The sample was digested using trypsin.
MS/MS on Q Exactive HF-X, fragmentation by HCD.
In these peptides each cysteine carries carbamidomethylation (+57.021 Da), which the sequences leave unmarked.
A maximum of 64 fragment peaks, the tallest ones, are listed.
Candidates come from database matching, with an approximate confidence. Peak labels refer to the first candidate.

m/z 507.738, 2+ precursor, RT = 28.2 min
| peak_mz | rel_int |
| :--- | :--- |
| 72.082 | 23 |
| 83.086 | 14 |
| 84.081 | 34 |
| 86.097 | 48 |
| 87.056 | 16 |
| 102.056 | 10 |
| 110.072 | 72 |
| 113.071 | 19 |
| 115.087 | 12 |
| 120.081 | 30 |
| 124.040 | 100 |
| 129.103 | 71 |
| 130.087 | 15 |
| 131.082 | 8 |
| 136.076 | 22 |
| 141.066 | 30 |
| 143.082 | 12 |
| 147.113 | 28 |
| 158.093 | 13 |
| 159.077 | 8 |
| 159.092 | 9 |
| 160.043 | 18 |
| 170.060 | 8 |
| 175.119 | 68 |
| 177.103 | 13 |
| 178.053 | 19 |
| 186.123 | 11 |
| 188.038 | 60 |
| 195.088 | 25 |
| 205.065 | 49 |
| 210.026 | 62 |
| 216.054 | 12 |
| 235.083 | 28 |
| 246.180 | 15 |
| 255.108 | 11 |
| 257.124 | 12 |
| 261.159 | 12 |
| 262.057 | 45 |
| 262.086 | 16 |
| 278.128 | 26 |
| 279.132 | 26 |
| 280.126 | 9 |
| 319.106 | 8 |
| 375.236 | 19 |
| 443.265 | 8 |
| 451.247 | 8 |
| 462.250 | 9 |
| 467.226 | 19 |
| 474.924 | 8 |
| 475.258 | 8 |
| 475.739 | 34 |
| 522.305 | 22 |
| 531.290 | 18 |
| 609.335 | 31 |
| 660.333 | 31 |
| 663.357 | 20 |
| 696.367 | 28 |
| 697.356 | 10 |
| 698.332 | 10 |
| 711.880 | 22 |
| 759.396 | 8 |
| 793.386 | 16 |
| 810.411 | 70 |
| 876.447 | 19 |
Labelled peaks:
175.119  y1 +R
375.236  y3 +TV
522.305  y4 +F
609.335  y5 +S
696.367  y6 +S
810.411  y7 +N
205.065  b2 +GM[Oxidation]
319.106  b3 +N
158.093  y1-NH3
793.386  y7-NH3
141.066  b2-CH4SO
255.108  b3-CH4SO
475.739  parent-CH4SO^2
72.082  immonium V
87.056  immonium N
120.081  immonium F
Peptide matches:
- GM[Oxidation]NSSFTVR, probability 99%
PTMs: oxidation on M2
Elemental formula: C41H67N13O15S
Intensity explained: 30%
Observed mass: 1013.461 Da
Order taken from the database: G1-M2, T7-V8